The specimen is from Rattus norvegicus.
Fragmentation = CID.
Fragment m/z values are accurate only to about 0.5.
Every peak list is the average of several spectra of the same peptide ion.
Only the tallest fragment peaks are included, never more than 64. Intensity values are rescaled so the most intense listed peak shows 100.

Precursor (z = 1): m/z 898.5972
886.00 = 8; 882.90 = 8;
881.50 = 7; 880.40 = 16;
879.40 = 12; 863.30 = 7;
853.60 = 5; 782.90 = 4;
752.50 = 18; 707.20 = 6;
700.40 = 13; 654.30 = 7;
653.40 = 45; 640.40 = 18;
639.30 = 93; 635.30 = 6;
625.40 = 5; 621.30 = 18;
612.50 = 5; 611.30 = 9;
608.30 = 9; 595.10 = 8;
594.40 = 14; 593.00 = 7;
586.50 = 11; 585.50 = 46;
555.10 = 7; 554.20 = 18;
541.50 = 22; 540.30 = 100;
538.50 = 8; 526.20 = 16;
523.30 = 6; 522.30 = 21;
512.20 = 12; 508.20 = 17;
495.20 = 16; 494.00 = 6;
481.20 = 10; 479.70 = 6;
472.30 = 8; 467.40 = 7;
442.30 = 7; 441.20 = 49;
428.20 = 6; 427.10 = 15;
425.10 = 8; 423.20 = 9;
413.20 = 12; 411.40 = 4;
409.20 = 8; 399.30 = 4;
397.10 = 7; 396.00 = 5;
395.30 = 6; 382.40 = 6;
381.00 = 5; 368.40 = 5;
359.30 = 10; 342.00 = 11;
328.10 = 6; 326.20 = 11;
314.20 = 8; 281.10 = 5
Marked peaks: 359.30 [y3]; 409.20 [b4-H2O]; 427.10 [b4]; 428.20 [b4 isotope]; 522.30 [b5-H2O]; 523.30 [b5-H2O isotope]; 540.30 [b5]; 585.50 [y5]; 586.50 [y5 isotope]; 611.30 [a6]; 621.30 [b6-H2O]; 639.30 [b6]; 640.40 [b6 isotope]; 700.40 [y6]; 752.50 [b7]
Putative peptide: VVDLLVIK (almost certain, 99%)
PTMs: none | Chemical formula: C43H79N9O11 | Backbone bonds with an ion: 6 of 7 | Order not shown by the fragments: none